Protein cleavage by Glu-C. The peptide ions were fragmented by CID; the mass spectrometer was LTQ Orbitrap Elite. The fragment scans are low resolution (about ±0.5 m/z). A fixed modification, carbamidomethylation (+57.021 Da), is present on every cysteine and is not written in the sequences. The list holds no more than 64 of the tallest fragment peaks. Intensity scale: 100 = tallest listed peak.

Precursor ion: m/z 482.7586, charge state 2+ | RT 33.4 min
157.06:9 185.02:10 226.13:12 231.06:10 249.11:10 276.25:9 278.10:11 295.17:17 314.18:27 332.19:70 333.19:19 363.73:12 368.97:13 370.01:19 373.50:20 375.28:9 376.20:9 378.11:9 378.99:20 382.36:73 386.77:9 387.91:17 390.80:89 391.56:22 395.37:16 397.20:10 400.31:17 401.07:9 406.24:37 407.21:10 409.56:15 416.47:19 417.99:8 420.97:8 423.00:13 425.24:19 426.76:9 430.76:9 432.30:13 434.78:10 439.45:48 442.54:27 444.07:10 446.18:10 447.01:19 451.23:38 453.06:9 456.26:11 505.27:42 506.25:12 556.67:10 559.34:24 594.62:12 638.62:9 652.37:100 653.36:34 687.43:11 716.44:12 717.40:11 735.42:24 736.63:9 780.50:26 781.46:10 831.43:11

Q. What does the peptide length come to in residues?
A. It has 9 residues.

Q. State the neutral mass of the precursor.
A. 963.503 Da; that is (m/z − 1.00728) times 2.

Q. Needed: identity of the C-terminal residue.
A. It is aspartate (D).

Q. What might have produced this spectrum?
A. SPKFVKSGD (prob. 0.99)

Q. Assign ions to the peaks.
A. {"157.06": "a2", "185.02": "b2", "278.10": "y3", "295.17": "b3-H2O", "390.80": "y7++", "406.24": "y4", "407.21": "y4 iso1", "439.45": "y8++", "505.27": "y5", "506.25": "y5 iso1", "559.34": "b5", "652.37": "y6", "653.36": "y6 iso1", "687.43": "b6", "780.50": "y7", "781.46": "y7 iso1", "831.43": "b8"}

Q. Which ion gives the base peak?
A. The m/z 652.37 peak is y6, meaning the last 6 residues (FVKSGD), charge 1+.

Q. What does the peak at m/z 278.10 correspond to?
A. Peak m/z 278.10 -> y3: the last 3 residues (SGD), charge 1+.

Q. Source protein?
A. Elongation factor 1-alpha-A (tef101, P0CT53), residues 388 to 396 (shared; other genes: 1).

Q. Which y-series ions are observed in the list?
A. y3, y4, y5, y6, y7 and y8.